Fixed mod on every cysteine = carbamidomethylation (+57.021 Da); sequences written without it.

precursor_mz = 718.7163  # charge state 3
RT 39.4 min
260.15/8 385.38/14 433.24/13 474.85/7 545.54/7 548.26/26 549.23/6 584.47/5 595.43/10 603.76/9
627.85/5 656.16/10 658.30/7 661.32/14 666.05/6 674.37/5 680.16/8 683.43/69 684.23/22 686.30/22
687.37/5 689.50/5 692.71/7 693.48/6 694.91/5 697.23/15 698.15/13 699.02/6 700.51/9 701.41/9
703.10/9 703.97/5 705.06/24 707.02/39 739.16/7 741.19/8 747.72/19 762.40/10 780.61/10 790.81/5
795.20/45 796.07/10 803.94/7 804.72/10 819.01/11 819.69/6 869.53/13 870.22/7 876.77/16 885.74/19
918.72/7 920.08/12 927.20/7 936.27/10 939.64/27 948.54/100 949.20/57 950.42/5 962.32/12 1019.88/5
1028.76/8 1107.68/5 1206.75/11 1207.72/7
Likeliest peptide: VAITPIPWASAVWTIDGGSGR
Chance of being right: 99%
Could also be: -
Modifications: none; Elemental formula: C99H152N26O28; Monoisotopic mass: 2153.1269 Da; Precursor error: +0.1 ppm; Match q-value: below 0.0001
Identified fragments: 948.54 = y9, 795.20 = b15-H2O(2+), 548.26 = y6, 885.74 = y17(2+), 747.72 = b14(2+), 697.23 = b13(2+), 661.32 = y7, 385.38 = b4, 433.24 = y5, 962.32 = b19(2+), 1206.75 = b12, 780.61 = y15(2+), 595.43 = b6, 936.27 = y18(2+), 762.40 = y8, 603.76 = b12(2+) or y12(2+), 474.85 = y9(2+), 927.20 = y18-H2O(2+), 1207.72 = b12 13C, 803.94 = b15(2+), 918.72 = b18(2+), 549.23 = y6 13C, 674.37 = b7-H2O, 1107.68 = b11

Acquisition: Species sampled: Eubacterium limosum. Anaerobic cultures harvested at OD600 0.45; cryogrinding, RIPA and urea/thiourea lysis, TCA precipitation, trypsin digestion; 2D LC (high-pH C18, 8 fractions, then low-pH C18) on Orbitrap Fusion with CID/ETD ion-trap MS2. Sample details: strain: ATCC 8486; material: cells; medium: defined medium with 50 mM proline betaine; treatment: growth substrate proline betaine. Proteins were cut into peptides with trypsin. Measurements were performed with Orbitrap Fusion as the instrument. Low-resolution MS/MS; allow 0.5 m/z on fragment masses.